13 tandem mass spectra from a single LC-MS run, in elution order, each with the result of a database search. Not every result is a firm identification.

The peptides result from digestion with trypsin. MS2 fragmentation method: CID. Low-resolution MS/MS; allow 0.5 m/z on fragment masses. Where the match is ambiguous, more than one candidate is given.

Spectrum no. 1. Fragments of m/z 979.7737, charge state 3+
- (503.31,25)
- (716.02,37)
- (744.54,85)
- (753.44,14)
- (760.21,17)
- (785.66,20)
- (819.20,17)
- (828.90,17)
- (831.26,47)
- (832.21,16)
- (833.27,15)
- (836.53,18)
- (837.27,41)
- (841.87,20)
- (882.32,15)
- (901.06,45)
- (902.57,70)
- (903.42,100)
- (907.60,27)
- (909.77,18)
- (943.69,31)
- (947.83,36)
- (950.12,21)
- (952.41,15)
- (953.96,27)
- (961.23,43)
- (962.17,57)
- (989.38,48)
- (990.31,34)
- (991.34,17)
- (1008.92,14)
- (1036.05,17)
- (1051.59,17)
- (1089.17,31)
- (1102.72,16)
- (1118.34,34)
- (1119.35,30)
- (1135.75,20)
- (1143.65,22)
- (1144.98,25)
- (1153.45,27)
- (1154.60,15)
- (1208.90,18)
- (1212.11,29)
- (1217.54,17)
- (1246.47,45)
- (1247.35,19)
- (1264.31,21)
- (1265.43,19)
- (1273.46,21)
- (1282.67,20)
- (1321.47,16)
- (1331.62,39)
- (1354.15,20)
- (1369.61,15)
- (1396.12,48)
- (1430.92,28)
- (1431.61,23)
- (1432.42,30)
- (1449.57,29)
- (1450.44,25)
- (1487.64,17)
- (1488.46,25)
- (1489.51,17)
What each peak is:
mz,ion
503.31,y5+
760.21,y7+ +EQ
831.26,y8+ +A
902.57,y9+ +A
989.38,y10+ +S
1118.34,y11+ +E
1246.47,y12+ +Q
716.02,y14++ +PS
1487.64,y15+ +G
744.54,y15++
901.06,y18++ +QGQ
1143.65,y23++
1212.11,y24++ +H
1264.31,b11+
1321.47,b12+ +G
1449.57,b13+ +Q
909.77,b17++
1089.17,b21++
1153.45,b22++ +E
1217.54,b23++ +Q
819.20,b7-NH3+
1432.42,b13-NH3+
1008.92,b19-H2O++
832.21,y8+ isotope
990.31,y10+ isotope
1119.35,y11+ isotope
1247.35,y12+ isotope
1265.43,b11+ isotope
1450.44,b13+ isotope
Putative peptide: ETPWHGQGQDQGQGPSQESAAEQGAVEK at M+1, 0.90
Theoretical neutral mass: 2935.2969 Da | Bond coverage: 15 of 27

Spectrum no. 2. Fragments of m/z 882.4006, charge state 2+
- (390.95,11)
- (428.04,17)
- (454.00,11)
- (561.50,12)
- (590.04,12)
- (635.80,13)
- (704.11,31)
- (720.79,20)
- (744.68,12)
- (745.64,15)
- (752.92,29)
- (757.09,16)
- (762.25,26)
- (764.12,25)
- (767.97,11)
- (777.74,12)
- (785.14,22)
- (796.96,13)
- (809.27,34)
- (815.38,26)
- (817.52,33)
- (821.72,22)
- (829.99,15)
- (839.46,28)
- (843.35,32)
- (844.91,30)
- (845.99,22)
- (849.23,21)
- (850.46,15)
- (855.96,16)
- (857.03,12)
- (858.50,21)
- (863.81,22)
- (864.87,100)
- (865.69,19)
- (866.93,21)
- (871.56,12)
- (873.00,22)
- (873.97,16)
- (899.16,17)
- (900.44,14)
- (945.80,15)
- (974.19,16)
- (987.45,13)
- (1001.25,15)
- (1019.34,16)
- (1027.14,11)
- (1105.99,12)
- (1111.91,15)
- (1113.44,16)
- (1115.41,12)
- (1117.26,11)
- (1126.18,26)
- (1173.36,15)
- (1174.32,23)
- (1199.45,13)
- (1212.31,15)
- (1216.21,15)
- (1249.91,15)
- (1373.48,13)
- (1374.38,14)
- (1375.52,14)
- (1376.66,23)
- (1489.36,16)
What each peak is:
mz,ion
390.95,y3+ +DQE
590.04,y5+ +AK
762.25,y7+ +GD
899.16,y8+ +H
1113.44,y10+ +IT
1212.31,y11+ +V
764.12,b6+
1174.32,b10+
1373.48,b12+ +AK
809.27,b14++ +DQ
Putative peptide: N(+0.98)IC(+57.02)YVITHGDAKDQE, 0.95
Theoretical neutral mass: 1762.7832 Da | Bond coverage: 8 of 14

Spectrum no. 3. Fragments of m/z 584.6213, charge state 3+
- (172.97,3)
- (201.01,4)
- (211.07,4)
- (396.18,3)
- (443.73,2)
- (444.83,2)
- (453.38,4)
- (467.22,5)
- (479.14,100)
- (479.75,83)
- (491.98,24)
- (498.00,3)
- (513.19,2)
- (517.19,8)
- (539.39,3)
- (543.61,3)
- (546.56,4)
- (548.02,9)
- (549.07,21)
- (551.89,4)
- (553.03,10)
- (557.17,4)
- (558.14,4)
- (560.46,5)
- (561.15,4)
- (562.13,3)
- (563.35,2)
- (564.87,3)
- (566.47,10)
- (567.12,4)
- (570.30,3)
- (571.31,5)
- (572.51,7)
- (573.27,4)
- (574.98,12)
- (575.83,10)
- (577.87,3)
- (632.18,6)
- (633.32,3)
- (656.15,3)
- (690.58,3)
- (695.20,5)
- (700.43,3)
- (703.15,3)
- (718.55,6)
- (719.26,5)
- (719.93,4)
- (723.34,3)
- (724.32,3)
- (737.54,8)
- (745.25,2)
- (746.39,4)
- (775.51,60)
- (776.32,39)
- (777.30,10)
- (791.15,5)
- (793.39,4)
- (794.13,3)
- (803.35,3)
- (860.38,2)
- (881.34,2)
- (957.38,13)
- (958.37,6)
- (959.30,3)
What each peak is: none made
Putative peptide: no confident match

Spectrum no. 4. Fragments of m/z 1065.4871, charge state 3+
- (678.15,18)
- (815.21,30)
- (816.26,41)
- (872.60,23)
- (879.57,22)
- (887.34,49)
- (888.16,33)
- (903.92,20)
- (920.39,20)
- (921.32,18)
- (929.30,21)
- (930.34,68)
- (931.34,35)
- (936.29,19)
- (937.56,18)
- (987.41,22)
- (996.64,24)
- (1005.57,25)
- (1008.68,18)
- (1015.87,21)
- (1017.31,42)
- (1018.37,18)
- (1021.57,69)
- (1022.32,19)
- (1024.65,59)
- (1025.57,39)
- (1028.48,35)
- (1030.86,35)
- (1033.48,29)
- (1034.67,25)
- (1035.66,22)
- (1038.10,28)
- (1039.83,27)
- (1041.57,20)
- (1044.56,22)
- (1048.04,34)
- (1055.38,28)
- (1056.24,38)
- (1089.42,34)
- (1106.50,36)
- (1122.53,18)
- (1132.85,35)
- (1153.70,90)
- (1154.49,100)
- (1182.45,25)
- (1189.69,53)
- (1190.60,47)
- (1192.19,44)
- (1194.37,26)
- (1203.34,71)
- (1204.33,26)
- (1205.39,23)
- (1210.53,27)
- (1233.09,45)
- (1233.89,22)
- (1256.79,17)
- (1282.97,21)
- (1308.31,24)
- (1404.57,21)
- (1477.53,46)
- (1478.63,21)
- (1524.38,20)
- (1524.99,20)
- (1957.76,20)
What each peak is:
mz,ion
930.34,y9+
1017.31,y10+ +S
1203.34,y12+ +GE
1021.57,y19++
1154.49,y22++ +PAP
1189.69,y23++ +A
1233.09,y24++ +S
1282.97,y25++ +V
1404.57,y27++ +NE
816.26,b7+
887.34,b8+ +A
1055.38,b10+ +PA
1024.65,b19++
1089.42,b20++ +E
1132.85,b21++ +S
815.21,y8-H2O+
987.41,b18-NH3++ or b18-H2O++
1015.87,b19-NH3++ or b19-H2O++
1524.38,b29++ or y29-H2O++
888.16,b8+ isotope
931.34,y9+ isotope
1018.37,y10+ isotope
1204.33,y12+ isotope
Putative peptide: KEENEVSAPAPPPEEWSLGESPAGGEEQDK at M+1, 0.85
Theoretical neutral mass: 3192.4371 Da | Bond coverage: 11 of 29

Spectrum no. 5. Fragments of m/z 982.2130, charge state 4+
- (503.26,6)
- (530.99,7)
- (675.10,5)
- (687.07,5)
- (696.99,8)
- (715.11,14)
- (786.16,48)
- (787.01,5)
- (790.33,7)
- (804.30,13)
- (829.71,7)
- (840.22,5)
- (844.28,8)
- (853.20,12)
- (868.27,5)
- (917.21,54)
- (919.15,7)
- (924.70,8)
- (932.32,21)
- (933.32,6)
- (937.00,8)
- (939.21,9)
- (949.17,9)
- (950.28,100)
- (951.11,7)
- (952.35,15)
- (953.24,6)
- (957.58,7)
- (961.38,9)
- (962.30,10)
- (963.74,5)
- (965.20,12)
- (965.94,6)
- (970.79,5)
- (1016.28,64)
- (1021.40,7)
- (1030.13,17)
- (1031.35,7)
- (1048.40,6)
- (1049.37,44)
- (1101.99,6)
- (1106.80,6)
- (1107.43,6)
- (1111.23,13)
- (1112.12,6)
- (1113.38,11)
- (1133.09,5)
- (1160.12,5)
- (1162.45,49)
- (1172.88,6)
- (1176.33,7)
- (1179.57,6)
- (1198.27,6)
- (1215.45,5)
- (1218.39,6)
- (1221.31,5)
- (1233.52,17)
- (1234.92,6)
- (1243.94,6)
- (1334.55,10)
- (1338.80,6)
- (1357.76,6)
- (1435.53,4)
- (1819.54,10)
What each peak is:
mz,ion
1113.38,y9+
804.30,y13++
853.20,y14++ +P
961.38,y16++ +GC(+57.02)
1030.13,y17++ +H
1179.57,y19++ +WL
1243.94,y20++ +E
1357.76,y22++ +NL
939.21,y23+++ +T
952.35,b8+
1111.23,b19++
1233.52,y10-NH3+
962.30,y24-H2O+++
953.24,b8+ isotope
Putative peptide: REVMSVSYASTNLEWLHGC(+57.02)PPPYHTFEEPTYVK at M+1, 0.55 or REVMSVSYASTN(+0.98)LEWLHGC(+57.02)PPPYHTFEEPTYVK, 0.25

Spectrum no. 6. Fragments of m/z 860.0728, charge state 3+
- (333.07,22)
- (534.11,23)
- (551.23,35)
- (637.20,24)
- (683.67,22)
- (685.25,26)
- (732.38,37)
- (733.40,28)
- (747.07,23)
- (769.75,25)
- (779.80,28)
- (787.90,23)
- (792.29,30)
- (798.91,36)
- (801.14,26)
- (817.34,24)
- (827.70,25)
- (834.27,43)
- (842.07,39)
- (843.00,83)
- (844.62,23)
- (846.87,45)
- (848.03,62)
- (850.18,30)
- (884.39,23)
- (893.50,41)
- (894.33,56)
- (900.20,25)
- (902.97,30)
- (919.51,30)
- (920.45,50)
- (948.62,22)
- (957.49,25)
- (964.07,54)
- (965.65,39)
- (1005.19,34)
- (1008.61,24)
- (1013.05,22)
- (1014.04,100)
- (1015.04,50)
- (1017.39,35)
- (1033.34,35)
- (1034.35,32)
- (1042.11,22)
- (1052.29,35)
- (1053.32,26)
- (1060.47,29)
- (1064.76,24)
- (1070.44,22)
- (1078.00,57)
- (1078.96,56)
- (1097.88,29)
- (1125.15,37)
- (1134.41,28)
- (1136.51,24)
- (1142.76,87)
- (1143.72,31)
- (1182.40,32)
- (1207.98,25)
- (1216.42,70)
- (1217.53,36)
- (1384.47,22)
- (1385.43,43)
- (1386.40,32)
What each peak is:
mz,ion
551.23,y4+
792.29,y6+ +QI
893.50,y7+ +T
1136.51,y9+ +DQ
843.00,b16++
957.49,b18++ +TQ
1014.04,b19++ +I
1078.00,b20++ +Q
1142.76,b21++ +E
1216.42,b22++ +F
769.75,b15-H2O++
884.39,b17-H2O++
948.62,b18-H2O++
Putative peptide: RAGAEGSSNVFSMFDQTQIQEFK at M+1, 0.40

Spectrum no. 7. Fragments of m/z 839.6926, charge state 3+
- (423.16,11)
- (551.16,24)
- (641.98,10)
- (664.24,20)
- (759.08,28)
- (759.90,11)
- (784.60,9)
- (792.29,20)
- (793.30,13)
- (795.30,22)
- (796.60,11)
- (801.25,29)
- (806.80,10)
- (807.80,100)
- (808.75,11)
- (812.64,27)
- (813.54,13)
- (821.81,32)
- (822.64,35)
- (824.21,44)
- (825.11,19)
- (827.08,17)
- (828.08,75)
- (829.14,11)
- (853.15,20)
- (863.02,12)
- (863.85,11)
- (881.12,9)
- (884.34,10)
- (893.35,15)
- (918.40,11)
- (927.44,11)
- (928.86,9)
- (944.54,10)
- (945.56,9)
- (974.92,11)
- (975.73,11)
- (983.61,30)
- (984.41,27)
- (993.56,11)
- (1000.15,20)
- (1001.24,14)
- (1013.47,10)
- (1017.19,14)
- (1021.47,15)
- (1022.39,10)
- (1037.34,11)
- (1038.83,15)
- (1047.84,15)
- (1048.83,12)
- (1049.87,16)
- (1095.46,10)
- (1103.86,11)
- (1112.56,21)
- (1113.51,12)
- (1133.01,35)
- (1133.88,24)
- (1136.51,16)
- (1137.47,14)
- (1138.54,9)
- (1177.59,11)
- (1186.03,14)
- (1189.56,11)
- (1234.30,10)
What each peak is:
mz,ion
423.16,y3+ +EFK
551.16,y4+ +Q
664.24,y5+ +I
792.29,y6+ +Q
893.35,y7+ +T
1021.47,y8+ +Q
1136.51,y9+ +D
853.15,b9+
1234.30,b12+ +FSM(+15.99)
812.64,b15++ +FDQ
927.44,b17++ +TQ
983.61,b18++ +I
1047.84,b19++ +Q
1112.56,b20++ +E
918.40,b17-H2O++
1186.03,b21++ or y20-H2O++
1022.39,y8+ isotope
1137.47,y9+ isotope
Putative peptide: AGAEGS(+79.97)SNVFSM(+15.99)FDQTQIQEFK, 0.50 or AGAEGSS(+79.97)NVFSM(+15.99)FDQTQIQEFK, 0.45

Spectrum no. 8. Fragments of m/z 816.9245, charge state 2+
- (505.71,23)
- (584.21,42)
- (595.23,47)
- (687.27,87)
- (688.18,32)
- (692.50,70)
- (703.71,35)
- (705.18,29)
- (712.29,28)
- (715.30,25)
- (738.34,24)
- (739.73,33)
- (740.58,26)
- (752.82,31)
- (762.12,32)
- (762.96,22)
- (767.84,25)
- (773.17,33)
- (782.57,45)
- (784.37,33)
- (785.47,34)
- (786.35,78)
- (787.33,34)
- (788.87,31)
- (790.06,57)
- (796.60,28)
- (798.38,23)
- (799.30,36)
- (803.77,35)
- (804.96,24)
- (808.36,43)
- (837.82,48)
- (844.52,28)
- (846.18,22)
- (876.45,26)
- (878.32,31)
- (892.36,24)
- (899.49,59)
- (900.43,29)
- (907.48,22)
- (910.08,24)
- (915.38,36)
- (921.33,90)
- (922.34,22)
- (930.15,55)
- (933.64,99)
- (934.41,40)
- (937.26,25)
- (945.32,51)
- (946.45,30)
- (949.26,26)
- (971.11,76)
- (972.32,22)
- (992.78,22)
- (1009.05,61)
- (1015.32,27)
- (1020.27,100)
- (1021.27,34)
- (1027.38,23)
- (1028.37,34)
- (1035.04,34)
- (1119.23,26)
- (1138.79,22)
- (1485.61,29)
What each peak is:
mz,ion
705.18,y6+
921.33,y8+ +SE
1020.27,y9+ +V
1119.23,y10+ +V
703.71,y12++ +WT
712.29,b6+
799.30,b7+ +S
595.23,b5-H2O+
922.34,y8+ isotope
1021.27,y9+ isotope
Putative peptide: LLWTVVSEDIQACR, 0.70

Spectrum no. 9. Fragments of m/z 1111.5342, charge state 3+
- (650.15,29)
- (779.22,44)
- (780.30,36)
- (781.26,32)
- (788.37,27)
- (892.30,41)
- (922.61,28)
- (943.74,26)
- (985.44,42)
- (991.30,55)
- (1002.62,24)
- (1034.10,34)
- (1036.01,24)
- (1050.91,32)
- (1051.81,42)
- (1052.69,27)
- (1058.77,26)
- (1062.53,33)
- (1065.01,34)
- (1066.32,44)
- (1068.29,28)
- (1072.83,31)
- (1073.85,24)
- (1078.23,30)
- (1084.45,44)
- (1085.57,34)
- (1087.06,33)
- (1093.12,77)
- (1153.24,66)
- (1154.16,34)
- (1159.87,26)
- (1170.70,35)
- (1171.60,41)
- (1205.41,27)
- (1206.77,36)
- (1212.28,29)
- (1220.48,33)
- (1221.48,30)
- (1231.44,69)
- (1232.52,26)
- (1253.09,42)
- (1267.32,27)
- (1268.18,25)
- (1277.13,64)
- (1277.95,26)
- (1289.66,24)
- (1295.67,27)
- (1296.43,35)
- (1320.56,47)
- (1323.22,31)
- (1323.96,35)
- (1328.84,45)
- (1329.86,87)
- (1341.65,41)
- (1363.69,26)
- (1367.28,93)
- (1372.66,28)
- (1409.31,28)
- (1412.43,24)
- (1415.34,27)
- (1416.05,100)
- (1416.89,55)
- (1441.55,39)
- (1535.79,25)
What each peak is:
mz,ion
650.15,y5+
779.22,y6+ +E
892.30,y7+ +L
991.30,y8+ +V
1062.53,y9+ +A
1363.69,y12+ +EAT
1036.01,y27+++
1068.29,y28+++ +P
985.44,b17++
1220.48,b22++
1277.13,b23++ +L
1341.65,b24++ +E
1535.79,b27++ +C(+57.02)EV
Putative peptide: EPPVEFTKPLEDQTVEEEATAVLEC(+57.02)EVSR at M+1, 0.90
Theoretical neutral mass: 3330.5813 Da | Bond coverage: 9 of 28

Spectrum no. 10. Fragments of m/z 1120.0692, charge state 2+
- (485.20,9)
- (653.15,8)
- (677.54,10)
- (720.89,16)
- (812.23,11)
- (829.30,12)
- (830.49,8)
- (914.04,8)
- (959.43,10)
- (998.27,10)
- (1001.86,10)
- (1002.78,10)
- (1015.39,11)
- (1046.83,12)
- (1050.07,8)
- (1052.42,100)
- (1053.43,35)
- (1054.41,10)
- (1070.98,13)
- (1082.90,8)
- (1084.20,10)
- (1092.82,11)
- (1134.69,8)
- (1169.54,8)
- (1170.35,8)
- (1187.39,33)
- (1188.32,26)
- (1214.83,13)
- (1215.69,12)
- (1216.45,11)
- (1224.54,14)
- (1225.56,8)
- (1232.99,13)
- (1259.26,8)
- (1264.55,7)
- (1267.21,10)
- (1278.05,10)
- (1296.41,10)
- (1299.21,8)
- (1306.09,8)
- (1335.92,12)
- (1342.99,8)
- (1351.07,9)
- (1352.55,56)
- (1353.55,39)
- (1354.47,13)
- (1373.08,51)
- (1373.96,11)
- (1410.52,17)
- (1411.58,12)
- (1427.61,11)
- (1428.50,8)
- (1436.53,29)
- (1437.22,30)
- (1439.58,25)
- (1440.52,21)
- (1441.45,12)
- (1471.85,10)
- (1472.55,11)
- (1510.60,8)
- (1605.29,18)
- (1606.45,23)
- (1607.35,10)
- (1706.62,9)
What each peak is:
mz,ion
1052.42,y9+
1224.54,y11+ +GD
1410.52,y12+ +W
829.30,b8+
1015.39,b9+ +W
1187.39,b11+ +GD
1706.62,b16+
812.23,b8-NH3+
998.27,b9-NH3+
1169.54,b11-H2O+
485.20,a5+
830.49,b8+ isotope
1053.43,y9+ isotope
1188.32,b11+ isotope
1225.56,y11+ isotope
1411.58,y12+ isotope
Putative peptide: ALNLTCNVWGDPPPEVSWLK, 0.80

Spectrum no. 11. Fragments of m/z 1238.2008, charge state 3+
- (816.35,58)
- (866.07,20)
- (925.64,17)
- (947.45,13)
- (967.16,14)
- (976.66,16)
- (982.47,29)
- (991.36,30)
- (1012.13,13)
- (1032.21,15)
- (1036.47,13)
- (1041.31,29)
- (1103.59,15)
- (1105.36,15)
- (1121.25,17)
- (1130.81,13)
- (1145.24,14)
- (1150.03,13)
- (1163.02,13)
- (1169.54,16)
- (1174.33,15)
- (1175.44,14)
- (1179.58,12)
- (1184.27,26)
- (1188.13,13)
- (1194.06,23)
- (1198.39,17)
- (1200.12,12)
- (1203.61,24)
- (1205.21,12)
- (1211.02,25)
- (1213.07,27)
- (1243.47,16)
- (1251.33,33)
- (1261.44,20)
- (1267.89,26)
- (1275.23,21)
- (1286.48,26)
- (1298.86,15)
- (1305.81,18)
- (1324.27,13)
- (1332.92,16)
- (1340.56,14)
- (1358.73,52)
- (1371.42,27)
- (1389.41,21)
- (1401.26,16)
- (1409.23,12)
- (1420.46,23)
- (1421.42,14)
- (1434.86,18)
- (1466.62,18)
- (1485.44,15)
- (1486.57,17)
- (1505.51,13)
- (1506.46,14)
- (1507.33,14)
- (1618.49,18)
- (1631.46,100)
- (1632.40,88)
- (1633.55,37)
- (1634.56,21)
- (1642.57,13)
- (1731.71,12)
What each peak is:
mz,ion
1631.46,y14+
816.35,y14++
866.07,y15++ +V
947.45,y16++ +Y
1012.13,y17++ +E
1505.51,b12+
991.36,b16++
1041.31,b17++ or y9-NH3+
1420.46,y12+ or b24++
1506.46,b12+ isotope
1632.40,y14+ isotope
Putative peptide: MSLDDWQTHYDILAEYVPNSC(+57.02)DGETDQFSFK at M+1, 0.60

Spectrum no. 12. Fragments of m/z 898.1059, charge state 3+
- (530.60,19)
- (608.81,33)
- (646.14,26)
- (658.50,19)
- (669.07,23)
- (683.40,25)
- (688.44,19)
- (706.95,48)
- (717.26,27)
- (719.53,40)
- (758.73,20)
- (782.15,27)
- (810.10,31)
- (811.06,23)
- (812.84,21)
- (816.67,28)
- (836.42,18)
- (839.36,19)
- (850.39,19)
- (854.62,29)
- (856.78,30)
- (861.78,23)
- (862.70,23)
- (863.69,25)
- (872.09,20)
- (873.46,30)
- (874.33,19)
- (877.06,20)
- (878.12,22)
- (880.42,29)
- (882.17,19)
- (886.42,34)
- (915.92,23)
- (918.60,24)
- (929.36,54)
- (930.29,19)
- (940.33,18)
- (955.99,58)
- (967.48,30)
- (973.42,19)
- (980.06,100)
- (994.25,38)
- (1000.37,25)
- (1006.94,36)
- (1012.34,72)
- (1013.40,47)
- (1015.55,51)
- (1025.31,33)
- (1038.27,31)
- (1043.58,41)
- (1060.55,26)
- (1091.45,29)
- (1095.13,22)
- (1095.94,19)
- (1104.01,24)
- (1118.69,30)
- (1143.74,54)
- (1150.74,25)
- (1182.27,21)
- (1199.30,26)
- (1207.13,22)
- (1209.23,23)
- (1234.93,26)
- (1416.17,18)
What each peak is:
mz,ion
929.36,y7+
1000.37,y8+ +A
816.67,y14++
918.60,b8+
1060.55,b10+ +AA
608.81,b12++ +GV
658.50,b13++ +V
882.17,b17++
1012.34,b19++ +FI
930.29,y7+ isotope
Putative peptide: IM(+15.99)TMVDPNAAGVVTFQAFIDFMTR at M+1, 0.40 or IMTM(+15.99)VDPNAAGVVTFQ(+0.98)AFIDFMTR, 0.15 or IM(+15.99)TMVDPNAAGVVTFQ(+0.98)AFIDFMTR, 0.10

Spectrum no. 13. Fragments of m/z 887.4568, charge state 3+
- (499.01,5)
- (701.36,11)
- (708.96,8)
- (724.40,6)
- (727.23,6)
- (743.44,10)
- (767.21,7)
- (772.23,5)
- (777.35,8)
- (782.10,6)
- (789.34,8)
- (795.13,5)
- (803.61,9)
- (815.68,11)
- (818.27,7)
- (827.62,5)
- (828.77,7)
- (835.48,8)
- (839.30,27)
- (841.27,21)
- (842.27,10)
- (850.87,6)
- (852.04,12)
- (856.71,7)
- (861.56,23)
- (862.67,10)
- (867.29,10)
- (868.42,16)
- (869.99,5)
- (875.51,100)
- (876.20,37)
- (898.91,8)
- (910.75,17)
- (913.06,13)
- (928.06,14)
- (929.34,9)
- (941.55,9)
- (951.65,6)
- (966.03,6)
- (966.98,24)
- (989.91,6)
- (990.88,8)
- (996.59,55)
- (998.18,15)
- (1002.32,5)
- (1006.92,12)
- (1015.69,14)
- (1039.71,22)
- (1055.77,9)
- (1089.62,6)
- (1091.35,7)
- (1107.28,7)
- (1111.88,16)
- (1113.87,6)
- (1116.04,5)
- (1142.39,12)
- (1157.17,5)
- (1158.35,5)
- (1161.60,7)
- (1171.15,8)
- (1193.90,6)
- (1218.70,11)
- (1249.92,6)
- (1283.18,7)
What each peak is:
mz,ion
777.35,y6+
724.40,y16++
1107.28,y27++
913.06,b25++
941.55,b26++ +G
998.18,b27++ +L
789.34,b22-H2O++
Putative peptide: MAATAGGGPGAAAGAVGAGGAAAASGLAVYRR at M+2, 0.60